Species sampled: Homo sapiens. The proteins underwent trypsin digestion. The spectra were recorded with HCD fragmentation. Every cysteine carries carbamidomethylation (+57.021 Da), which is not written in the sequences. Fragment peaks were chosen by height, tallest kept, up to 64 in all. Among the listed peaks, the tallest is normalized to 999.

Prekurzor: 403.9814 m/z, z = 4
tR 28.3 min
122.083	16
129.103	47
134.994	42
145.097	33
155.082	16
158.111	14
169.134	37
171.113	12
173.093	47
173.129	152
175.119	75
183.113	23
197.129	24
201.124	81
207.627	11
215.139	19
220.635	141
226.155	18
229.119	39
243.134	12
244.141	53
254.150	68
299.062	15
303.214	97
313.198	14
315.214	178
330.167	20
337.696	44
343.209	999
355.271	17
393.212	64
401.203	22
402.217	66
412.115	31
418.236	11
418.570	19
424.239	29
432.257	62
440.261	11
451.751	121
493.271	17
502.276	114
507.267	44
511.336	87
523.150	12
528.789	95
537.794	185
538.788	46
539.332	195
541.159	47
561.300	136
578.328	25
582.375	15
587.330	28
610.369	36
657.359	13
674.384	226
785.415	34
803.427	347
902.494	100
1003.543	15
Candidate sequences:
#1 RSVPVATVELEEKR (0.99)
Mods: none
Calculated mass: 1611.8944 Da
Matched intensity: 90%
Bond coverage: 12 of 13
Taxon: Homo sapiens
Observed mass: 1611.896 Da
What each peak is: 145.097 internal-AT-CO, 155.082 internal-AT-H2O, 169.134 internal-VP-CO, 171.113 internal-VA, 173.093 internal-AT, 173.129 internal-TV-CO, 175.119 y1+, 183.113 internal-TV-H2O, 197.129 internal-VP, 201.124 internal-TV, 207.627 y3-H2O++, 215.139 internal-EL-CO, 220.635 b4++, 229.119 internal-VE, 243.134 internal-EL, 244.141 b2+, 303.214 y2+, 315.214 a3+, 330.167 internal-TVE, 337.696 y5++, 343.209 b3+, 393.212 y6-H2O++, 401.203 internal-ATVE, 402.217 y6++, 424.239 y11+++, 432.257 y3+, 440.261 b4+, 451.751 y7++, 493.271 y8-H2O++, 502.276 y8++, 511.336 a5+, 528.789 y9-H2O++, 537.794 y9++, 539.332 b5+, 561.300 y4+, 578.328 y10-H2O++, 582.375 a6+, 587.330 y10++, 610.369 b6+, 657.359 y5-NH3+, 674.384 y5+, 785.415 y6-H2O+, 803.427 y6+, 902.494 y7+, 1003.543 y8+